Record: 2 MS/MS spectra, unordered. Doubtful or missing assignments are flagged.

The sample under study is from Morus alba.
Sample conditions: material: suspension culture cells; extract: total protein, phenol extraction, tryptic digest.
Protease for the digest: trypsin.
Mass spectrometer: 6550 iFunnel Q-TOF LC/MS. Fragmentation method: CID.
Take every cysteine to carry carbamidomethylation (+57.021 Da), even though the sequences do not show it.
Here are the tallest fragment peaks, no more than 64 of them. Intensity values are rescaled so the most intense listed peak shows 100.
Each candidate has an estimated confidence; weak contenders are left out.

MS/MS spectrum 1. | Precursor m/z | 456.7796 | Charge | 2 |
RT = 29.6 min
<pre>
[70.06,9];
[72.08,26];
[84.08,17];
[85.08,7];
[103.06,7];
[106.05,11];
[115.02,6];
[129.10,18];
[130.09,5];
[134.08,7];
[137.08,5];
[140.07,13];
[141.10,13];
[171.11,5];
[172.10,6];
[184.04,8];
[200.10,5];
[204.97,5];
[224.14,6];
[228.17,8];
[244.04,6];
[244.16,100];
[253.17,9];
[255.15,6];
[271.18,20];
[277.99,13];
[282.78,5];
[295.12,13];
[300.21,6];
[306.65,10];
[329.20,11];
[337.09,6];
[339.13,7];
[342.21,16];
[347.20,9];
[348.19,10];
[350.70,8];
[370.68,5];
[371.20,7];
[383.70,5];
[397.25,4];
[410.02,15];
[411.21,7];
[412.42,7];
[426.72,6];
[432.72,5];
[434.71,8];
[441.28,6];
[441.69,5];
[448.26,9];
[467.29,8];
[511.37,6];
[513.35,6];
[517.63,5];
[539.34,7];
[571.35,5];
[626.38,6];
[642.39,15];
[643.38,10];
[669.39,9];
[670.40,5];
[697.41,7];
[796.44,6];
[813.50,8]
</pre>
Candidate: VK[Carbamyl]AVIDPK (0.75); else [Carbamyl]-VKAVIDPK (0.10)
Fragment ions for the leading candidate:
mz,ion
70.06,P immonium
72.08,V immonium
84.08,K-NH3 immonium
130.09,y1-NH3
244.16,y2
253.17,b2-H2O
271.18,b2
342.21,b3
441.28,b4
448.26,precursor-NH3++
571.35,y5
642.39,y6
669.39,b6
796.44,y7-NH3
813.50,y7

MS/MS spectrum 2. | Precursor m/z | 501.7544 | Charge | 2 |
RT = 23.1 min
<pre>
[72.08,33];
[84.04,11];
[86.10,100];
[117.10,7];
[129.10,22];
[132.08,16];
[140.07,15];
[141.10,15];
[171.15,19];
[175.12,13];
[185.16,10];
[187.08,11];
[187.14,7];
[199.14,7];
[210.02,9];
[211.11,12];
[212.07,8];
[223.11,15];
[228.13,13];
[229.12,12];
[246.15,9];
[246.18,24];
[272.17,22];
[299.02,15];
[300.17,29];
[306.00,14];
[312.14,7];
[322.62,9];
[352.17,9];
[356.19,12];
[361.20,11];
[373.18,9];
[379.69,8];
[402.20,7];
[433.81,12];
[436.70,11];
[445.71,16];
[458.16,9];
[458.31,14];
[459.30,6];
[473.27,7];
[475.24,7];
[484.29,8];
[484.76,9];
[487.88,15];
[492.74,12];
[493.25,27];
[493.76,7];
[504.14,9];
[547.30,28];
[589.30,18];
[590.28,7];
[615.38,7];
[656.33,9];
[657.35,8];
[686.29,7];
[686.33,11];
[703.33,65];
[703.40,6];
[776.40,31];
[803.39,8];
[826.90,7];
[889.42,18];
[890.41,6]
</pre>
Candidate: LWNIDDAR (0.60)
Fragment ions:
mz,ion
86.10,L/I immonium
175.12,y1
246.15,y2
272.17,a2
300.17,b2
352.17,y6++
436.70,y7-NH3++
492.74,precursor-H2O++
493.25,precursor-NH3++
589.30,y5
703.33,y6
889.42,y7